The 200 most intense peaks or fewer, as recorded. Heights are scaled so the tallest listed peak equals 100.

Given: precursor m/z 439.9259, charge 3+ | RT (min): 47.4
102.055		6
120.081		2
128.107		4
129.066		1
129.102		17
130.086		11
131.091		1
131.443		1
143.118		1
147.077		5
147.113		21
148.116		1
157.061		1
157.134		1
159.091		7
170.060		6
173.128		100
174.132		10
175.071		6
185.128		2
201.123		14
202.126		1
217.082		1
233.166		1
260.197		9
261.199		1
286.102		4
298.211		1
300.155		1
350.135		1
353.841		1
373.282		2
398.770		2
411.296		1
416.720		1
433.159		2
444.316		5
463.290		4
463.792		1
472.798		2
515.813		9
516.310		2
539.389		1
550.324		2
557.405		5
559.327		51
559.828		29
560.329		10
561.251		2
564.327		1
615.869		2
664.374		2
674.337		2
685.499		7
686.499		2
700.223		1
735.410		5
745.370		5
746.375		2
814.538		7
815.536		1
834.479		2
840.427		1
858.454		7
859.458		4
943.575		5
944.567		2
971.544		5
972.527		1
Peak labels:
147.113	y1
260.197	y2
373.282	y3
444.316	y4
557.405	y5
685.499	y6
814.538	y7
943.575	y8
515.813	y9++
559.327	y10++
615.869	y11++
201.123	b2
129.102	y1-H2O
130.086	y1-NH3
398.770	y7-H2O++
463.290	y8-H2O++
550.324	y10-H2O++
173.128	a2
147.077	int(SS-CO)
157.061	int(SS-H2O)
157.134	int(LA-CO)
175.071	int(SS)
185.128	int(LA)
217.082	int(SE)
298.211	int(LAL)
411.296	int(LALL)
433.159	int(SSEE)
102.055	immonium E
131.091	y1-NH3 iso1
148.116	y1 iso1
174.132	a2 iso1
202.126	b2 iso1
261.199	y2 iso1
463.792	y8-H2O++ iso1
516.310	y9++ iso1
559.828	y10++ iso1
560.329	y10++ iso2
686.499	y6 iso1
815.536	y7 iso1
Putative peptide: SLSSEEKLALLK, 0.99
PTMs: none
Theoretical neutral mass: 1316.7551 Da
Precursor error: +0.6 ppm
Share of listed intensity explained: 82%
Bond coverage: 11 of 11
From protein: Inhibitor of growth protein 4 (ING4, Q9UNL4)
Location: 55-66
Taxon: Homo sapiens
Residues whose order the peaks leave open: none

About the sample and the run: Organism: Homo sapiens. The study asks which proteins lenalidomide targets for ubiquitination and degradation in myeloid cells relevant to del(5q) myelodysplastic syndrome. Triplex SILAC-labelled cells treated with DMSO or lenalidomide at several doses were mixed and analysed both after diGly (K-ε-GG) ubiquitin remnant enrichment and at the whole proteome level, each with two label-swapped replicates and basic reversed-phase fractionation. Enzyme used for proteolysis: trypsin. Fragmentation used: HCD.